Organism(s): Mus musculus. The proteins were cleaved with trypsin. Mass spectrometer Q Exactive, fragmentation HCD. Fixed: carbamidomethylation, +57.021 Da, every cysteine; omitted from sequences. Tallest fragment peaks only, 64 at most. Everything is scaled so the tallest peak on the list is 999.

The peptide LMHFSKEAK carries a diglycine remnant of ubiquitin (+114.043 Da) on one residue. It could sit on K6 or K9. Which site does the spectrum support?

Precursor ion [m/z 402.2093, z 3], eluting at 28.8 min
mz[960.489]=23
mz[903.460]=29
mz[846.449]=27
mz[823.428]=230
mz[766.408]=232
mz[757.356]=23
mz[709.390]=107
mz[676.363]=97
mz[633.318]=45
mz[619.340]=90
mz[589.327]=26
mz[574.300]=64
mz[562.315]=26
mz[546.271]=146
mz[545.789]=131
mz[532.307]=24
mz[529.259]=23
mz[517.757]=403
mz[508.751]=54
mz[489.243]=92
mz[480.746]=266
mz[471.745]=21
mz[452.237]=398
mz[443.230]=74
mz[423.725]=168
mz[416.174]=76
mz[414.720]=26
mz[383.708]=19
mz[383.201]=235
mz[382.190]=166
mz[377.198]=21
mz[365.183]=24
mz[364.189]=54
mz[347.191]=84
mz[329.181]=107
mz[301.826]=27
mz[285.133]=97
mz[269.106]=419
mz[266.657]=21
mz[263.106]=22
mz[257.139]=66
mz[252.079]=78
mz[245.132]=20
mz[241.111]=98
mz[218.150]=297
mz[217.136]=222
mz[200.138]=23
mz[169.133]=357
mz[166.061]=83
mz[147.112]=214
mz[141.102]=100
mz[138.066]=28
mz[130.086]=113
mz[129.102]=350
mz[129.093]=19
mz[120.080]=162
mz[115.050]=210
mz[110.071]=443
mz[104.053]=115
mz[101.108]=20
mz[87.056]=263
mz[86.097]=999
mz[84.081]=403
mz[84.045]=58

The evidence from y1 at 147.112, y2 at 218.150 and y3 at 347.191 fits K6 and not K9. With the modification at K6, the peptide reads LMHFSK(+114.04)EAK.

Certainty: 0.99
Peaks accounted for:
84.045	E-H2O immonium
84.081	K-NH3 immonium
86.097	L/I immonium
101.108	K immonium
104.053	M immonium
110.071	H immonium
120.080	F immonium
129.102	y1-H2O
130.086	y1-NH3
147.112	y1
200.138	y2-H2O
217.136	a2
218.150	y2
241.111	int(MH-CO)
245.132	b2
257.139	int(HF-CO)
269.106	int(MH)
285.133	int(HF)
329.181	y3-H2O
347.191	y3
382.190	b3
416.174	int(MHF)
471.745	y7-H2O^2+
480.746	y7^2+
529.259	b4
546.271	y8^2+
589.327	y4
676.363	y5
823.428	y6
960.489	y7